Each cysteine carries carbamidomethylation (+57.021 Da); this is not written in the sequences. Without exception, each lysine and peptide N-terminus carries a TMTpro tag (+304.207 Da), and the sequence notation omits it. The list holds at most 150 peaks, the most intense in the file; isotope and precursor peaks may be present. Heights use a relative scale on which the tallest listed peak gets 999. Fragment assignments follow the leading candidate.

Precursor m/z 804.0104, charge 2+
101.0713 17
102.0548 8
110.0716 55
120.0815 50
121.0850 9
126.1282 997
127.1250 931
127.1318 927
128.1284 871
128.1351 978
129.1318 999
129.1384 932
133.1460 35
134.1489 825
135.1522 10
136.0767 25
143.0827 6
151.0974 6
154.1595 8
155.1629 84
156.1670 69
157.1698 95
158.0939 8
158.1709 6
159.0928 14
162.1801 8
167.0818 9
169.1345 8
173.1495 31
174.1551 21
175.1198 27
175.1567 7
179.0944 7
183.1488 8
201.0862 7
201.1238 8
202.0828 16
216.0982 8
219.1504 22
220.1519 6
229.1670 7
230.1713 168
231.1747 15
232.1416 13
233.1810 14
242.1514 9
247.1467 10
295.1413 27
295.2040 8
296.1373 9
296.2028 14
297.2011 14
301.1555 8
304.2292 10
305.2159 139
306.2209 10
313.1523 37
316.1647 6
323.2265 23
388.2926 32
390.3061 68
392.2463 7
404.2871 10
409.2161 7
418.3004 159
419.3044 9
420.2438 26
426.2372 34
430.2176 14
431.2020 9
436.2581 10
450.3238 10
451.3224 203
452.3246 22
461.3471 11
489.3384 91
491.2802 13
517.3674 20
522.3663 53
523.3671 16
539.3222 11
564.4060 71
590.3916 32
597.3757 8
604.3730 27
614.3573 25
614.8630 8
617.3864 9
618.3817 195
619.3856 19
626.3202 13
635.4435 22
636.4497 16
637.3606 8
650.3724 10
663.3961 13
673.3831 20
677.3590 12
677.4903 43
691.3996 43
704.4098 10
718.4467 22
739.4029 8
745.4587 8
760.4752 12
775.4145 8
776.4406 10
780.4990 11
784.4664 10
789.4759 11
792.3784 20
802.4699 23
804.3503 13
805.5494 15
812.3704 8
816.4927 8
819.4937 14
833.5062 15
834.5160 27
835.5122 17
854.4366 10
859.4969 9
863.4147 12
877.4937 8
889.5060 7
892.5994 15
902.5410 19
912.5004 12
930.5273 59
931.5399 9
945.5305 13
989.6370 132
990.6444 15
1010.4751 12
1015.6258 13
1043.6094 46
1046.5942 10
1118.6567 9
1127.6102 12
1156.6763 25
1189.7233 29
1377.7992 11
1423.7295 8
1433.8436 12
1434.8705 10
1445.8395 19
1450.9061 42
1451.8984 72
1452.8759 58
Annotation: 101.0713 immonium Q, 102.0548 immonium E, 126.1282 reporter, 127.1250 reporter, 127.1318 reporter, 128.1284 reporter, 128.1351 reporter, 129.1318 reporter, 129.1384 reporter, 133.1460 reporter, 134.1489 reporter, 135.1522 reporter, 295.1413 internal-PSQ-H2O, 305.2159 whole tag, 306.2209 whole tag isotope, 313.1523 internal-PSQ, 390.3061 a1, 418.3004 b1, 419.3044 b1 isotope, 426.2372 internal-PSQL, 451.3224 y1, 452.3246 y1 isotope, 461.3471 a2, 489.3384 b2, 539.3222 internal-PSQLL, 564.4060 y2, 590.3916 a3, 618.3817 b3, 619.3856 b3 isotope, 677.4903 y3, 930.5273 b6, 989.6370 y6, 990.6444 y6 isotope, 1043.6094 b7, 1189.7233 y8
Best match: LAEPSQLLK, 99%
Modifications: only the fixed ones | Molecular formula: C61[13C]14H129N13[15N]4O20 | Precursor error: +6.9 ppm | Share of listed intensity explained: 81% | Protein: Junction plakoglobin (Jup, Q02257) | Organism: Mus musculus | Measured neutral mass: 1606.006 Da | Order taken from the database: P4-Q6

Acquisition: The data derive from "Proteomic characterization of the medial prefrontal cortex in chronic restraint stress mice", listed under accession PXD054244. In terms of species, the sample is from Mus musculus. Recorded for this sample: material: medial prefrontal cortex. Cleaved with trypsin. Recorded on Orbitrap Fusion Lumos.